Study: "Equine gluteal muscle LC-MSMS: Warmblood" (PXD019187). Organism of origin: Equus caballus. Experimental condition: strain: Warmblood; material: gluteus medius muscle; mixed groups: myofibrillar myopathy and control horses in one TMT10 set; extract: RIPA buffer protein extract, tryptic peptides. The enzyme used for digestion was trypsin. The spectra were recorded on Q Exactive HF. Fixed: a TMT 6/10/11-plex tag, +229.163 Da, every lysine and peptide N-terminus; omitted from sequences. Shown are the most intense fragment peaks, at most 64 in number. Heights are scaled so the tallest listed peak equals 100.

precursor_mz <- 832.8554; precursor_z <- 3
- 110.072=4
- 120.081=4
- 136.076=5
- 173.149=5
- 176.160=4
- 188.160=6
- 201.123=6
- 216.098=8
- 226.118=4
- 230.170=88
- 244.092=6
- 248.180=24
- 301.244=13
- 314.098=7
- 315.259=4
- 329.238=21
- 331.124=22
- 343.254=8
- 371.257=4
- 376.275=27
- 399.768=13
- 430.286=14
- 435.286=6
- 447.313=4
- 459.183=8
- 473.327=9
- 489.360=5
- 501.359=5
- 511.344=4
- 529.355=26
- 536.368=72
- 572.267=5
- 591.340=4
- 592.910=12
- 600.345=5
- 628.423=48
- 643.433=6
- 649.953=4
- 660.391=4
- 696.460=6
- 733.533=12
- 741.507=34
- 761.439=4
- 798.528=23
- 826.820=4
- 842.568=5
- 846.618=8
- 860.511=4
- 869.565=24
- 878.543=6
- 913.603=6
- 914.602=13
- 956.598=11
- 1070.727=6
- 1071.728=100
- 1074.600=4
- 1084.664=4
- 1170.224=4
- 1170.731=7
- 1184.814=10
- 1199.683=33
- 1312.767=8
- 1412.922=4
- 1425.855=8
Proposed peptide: VTVVLGASQDIIPQLKK
P(correct): 99%
Calculated mass: 2495.5659 Da
Mass error: -8.6 ppm
Bonds covered: 15 of 16
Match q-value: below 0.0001
Observed mass: 2495.544 Da
Stretches of unproven order: P13-Q14
Marked peaks:
376.275  y1
733.533  y2
846.618  y3
1071.728  y5
536.368  y5++
1184.814  y6
592.910  y6++
1412.922  y8
878.543  y12++
329.238  b1
430.286  b2
529.355  b3
628.423  b4
741.507  b5
798.528  b6
869.565  b7
956.598  b8
1084.664  b9
1199.683  b10
1312.767  b11
1425.855  b12
511.344  b3-H2O
301.244  a1
501.359  a3
201.123  internal-TV
216.098  internal-SQ
226.118  internal-PQ
244.092  internal-QD
331.124  internal-SQD
696.460  internal-PQLK
230.170  tag ion